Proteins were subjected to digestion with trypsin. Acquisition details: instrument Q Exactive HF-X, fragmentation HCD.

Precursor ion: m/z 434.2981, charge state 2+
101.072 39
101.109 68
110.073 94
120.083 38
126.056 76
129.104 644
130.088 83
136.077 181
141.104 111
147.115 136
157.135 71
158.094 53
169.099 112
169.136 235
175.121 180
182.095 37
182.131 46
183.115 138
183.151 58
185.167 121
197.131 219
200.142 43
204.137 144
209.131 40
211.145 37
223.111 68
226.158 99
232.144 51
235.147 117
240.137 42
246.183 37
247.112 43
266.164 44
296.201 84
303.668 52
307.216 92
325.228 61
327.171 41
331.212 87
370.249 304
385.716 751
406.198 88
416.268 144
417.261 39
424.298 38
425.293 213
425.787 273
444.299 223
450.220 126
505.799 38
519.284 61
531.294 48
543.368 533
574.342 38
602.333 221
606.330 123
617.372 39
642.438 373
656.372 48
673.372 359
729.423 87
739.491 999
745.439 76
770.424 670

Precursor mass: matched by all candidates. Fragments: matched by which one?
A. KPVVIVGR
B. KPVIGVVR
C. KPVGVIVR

Select A (KPVVIVGR). b and y ions matched: 11 for A, 7 for B and 7 for C.

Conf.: near certain, 99%
Assigned peaks:
739.491 y7
543.368 y5
642.438 y6
370.249 y7^2+
425.787 precursor-NH3^2+
444.299 y4
425.293 precursor-H2O^2+
175.121 y1
204.137 b4-NH3^2+
226.158 b2
307.216 b3-H2O
331.212 y3
296.201 int PVV
101.109 a1
325.228 b3
158.094 y1-NH3
232.144 y2
209.131 b2-NH3
424.298 b4